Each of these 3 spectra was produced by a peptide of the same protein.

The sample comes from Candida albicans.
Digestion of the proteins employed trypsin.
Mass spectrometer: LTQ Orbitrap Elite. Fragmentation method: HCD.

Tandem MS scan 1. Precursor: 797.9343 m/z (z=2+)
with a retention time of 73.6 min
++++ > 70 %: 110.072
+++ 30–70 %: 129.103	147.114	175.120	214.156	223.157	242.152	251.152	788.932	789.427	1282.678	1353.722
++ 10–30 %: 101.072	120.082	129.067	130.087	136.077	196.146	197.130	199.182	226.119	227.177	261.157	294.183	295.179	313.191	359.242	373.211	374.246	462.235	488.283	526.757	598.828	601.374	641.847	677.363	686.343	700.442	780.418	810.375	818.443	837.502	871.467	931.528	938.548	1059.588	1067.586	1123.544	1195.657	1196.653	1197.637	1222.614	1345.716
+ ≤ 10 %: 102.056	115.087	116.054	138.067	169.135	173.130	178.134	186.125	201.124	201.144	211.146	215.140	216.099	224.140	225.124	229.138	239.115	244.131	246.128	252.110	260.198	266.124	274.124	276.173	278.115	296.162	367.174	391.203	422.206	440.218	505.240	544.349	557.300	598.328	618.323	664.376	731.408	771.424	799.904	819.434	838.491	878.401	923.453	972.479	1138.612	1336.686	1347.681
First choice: QIASGAETHVIEALR, probability 99%
Peaks accounted for:
- 101.072: a1
- 102.056: imm. E
- 110.072: imm. H
- 129.067: int(GA)
- 175.120: y1
- 214.156: a2
- 216.099: int(ASG)
- 224.140: b2-H2O
- 225.124: b2-NH3
- 239.115: int(TH)
- 242.152: b2
- 295.179: b3-H2O
- 296.162: b3-NH3
- 313.191: b3
- 359.242: y3
- 440.218: b5-NH3
- 488.283: y4
- 598.328: y11 2+
- 601.374: y5
- 641.847: y12 2+
- 677.363: y13 2+
- 700.442: y6
- 788.932: parent-H2O 2+
- 789.427: parent-NH3 2+
- 837.502: y7
- 878.401: b9-NH3
- 938.548: y8
- 1067.586: y9
- 1138.612: y10
- 1195.657: y11
- 1196.653: y11 M+1
- 1282.678: y12
- 1336.686: y13-NH3
- 1353.722: y13

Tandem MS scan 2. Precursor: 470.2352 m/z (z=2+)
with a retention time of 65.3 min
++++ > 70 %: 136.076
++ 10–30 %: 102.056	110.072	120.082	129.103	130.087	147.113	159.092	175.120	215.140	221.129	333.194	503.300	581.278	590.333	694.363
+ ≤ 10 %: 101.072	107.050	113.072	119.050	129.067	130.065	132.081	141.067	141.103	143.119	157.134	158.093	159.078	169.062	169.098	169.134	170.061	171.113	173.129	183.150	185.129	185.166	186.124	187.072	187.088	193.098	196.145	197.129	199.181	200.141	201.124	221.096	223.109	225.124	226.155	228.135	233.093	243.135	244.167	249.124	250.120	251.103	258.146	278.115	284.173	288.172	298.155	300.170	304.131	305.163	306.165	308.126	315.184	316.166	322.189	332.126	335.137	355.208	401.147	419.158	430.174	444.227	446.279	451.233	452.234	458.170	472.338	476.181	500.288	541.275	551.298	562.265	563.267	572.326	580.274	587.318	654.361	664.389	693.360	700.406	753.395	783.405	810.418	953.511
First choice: EGYSGLWK, probability 99%
Peaks accounted for:
- 102.056: a1
- 129.103: y1-H2O
- 130.087: y1-NH3
- 136.076: imm. Y
- 143.119: int(GL-CO)
- 147.113: y1
- 159.078: a2
- 159.092: imm. W
- 169.062: b2-H2O
- 171.113: int(GL)
- 187.072: b2
- 223.109: int(YS-CO)
- 233.093: int(YS-H2O)
- 251.103: int(YS)
- 258.146: int(SGL)
- 300.170: int(LW)
- 308.126: int(GYS)
- 315.184: y2-H2O
- 316.166: y2-NH3
- 332.126: b3-H2O
- 333.194: y2
- 419.158: b4-H2O
- 444.227: int(SGLW)
- 446.279: y3
- 476.181: b5-H2O
- 503.300: y4
- 572.326: y5-H2O
- 590.333: y5
- 753.395: y6
- 810.418: y7

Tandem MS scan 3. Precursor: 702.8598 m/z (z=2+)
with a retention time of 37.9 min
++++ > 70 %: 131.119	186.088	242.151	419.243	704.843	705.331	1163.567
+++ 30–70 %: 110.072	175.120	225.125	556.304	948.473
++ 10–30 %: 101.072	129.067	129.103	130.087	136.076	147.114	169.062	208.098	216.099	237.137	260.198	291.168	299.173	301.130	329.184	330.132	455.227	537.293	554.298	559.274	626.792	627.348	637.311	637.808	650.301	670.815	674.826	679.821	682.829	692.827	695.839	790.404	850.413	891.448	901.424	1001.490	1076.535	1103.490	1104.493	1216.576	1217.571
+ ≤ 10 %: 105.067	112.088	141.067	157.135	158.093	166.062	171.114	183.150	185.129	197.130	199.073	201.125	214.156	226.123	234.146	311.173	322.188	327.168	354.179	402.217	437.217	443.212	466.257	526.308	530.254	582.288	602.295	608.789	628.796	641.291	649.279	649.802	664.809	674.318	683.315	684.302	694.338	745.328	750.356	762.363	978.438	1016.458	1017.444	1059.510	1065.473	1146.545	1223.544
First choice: LQSQGTYAHPFR, probability 99%
Peaks accounted for:
- 101.072: imm. Q
- 110.072: imm. H
- 112.088: imm. R-NH3
- 136.076: imm. Y
- 158.093: y1-NH3
- 175.120: y1
- 214.156: a2
- 225.125: b2-NH3
- 242.151: b2
- 311.173: b3-H2O
- 322.188: y2
- 329.184: b3
- 402.217: y3-NH3
- 419.243: y3
- 530.254: y9-NH3 2+
- 556.304: y4
- 582.288: y10 2+
- 637.311: y11-H2O 2+
- 637.808: y11-NH3 2+
- 790.404: y6
- 891.448: y7
- 948.473: y8
- 1059.510: y9-NH3
- 1076.535: y9
- 1146.545: y10-NH3
- 1163.567: y10

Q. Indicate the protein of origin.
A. Mitochondrial thiamine pyrophosphate carrier 1 (CAALFM_C209510CA, Q59YC3).

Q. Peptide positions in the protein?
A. QIASGAETHVIEALR (263-277), LQSQGTYAHPFR (512-523), EGYSGLWK (538-545).

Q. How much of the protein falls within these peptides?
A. Sequence coverage: 35/572 residues, 6%.